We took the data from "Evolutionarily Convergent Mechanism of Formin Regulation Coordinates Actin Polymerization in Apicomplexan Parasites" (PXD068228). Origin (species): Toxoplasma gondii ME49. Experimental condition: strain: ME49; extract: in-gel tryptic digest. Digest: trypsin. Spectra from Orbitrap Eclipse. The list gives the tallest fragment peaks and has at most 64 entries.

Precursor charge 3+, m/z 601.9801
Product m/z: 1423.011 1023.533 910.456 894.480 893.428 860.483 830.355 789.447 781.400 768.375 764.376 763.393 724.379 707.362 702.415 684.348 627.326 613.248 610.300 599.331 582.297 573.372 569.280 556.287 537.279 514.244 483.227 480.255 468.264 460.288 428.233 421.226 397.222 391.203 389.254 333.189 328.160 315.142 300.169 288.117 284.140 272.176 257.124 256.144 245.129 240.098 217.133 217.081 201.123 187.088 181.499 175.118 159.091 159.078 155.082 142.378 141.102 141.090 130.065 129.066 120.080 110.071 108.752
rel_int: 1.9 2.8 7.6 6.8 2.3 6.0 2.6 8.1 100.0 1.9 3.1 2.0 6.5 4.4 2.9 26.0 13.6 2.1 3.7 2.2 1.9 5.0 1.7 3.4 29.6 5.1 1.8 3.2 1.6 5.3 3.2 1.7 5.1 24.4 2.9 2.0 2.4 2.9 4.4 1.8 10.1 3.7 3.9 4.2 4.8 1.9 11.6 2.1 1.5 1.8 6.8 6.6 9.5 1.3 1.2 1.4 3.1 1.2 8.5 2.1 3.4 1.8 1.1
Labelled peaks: 781.400 is y(7), 537.279 is y(5), 684.348 is y(6), 391.203 is y(7)^2, 627.326 is b(5), 217.133 is internal PF-CO, 284.140 is internal PW, 159.091 is imm W, 910.456 is b(7), 894.480 is y(8), 175.118 is y(1), 724.379 is b(6), 514.244 is internal WQQA, 397.222 is internal PWL, 245.129 is internal PF, 300.169 is b(2), 256.144 is internal PW-CO, 257.124 is internal QQ, 272.176 is a(2), 610.300 is b(5)-NH3, 120.080 is imm F, 556.287 is b(4), 480.255 is y(4), 428.233 is b(3), 764.376 is y(7)-NH3, 1023.533 is b(8), 328.160 is internal QQA, 893.428 is b(7)-NH3, 599.331 is a(5), 333.189 is y(3), 763.393 is y(7)-H2O, 468.264 is internal APWL, 159.078 is internal GT
Proposed sequence: IWQQAPWLPFGFGTR (99%)
Modified residues: none | Monoisotopic mass: 1802.9257 Da | Mass error: -4.0 ppm | Matched intensity: 78% | Bonds covered: 12 of 14 | Protein match: Cytochrome p450 superfamily protein (TGME49_315770, S8EQL7) | Protein positions: 483-497 | Organism: Toxoplasma gondii